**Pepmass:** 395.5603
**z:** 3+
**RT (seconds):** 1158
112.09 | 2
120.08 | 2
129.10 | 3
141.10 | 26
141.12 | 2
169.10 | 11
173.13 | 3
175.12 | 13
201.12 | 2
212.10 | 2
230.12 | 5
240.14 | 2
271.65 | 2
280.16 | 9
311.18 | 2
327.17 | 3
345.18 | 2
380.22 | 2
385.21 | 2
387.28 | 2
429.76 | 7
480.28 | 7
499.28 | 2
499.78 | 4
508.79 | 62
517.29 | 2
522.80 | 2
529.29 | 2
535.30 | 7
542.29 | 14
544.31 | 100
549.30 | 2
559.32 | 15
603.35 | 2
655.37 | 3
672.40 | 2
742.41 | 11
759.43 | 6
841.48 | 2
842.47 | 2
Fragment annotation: imm R-17 = 112.09 | a2 = 141.10 | b2 = 169.10 | int(TV-28) = 173.13 | y1 = 175.12 | int(TV) = 201.12 | int(AGT-18) = 212.10 | int(AGT) = 230.12 | y4-17(2+) = 271.65 | y4(2+) = 280.16 | b4 = 327.17 | int(GTVS) = 345.18 | y6(2+) = 380.22 | y7(2+) = 429.76 | y8(2+) = 480.28 | y9-18(2+) = 499.78 | y9(2+) = 508.79 | y10-18(2+) = 535.30 | y4-17 = 542.29 | y10(2+) = 544.31 | y4 = 559.32 | y5-17 = 655.37 | y5 = 672.40 | y6-17 = 742.41 | y6 = 759.43 | y7-17 = 841.48
Likeliest peptide: PAGTVSIPMRR (prob. 99%)
PTMs: none | Monoisotopic mass: 1183.6496 Da | Error: +8.0 ppm | Matched intensity: 92% | Cleavages seen: 8 of 10 | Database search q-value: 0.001 | From protein: Peptidase M42, domain 2 (DEACI_2553, A0A8S0VXG9) | Protein's organism: Acididesulfobacillus acetoxydans | Observed mass: 1183.659 Da | Specificity: one end was not made by the enzyme | Stretches of unproven order: P8-R10

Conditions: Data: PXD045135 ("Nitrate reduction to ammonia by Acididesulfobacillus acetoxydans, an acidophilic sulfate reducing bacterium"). Taxonomy: Acididesulfobacillus acetoxydans. Experimental condition: strain: DSM 29876; material: cells; medium: anoxic basal medium with glycerol and yeast extract; time: mid-exponential phase; treatment: nitrate as electron acceptor (20 mM nitrate). The proteins underwent trypsin digestion. Fragmentation was carried out by HCD, with Orbitrap Exploris 480 as the instrument.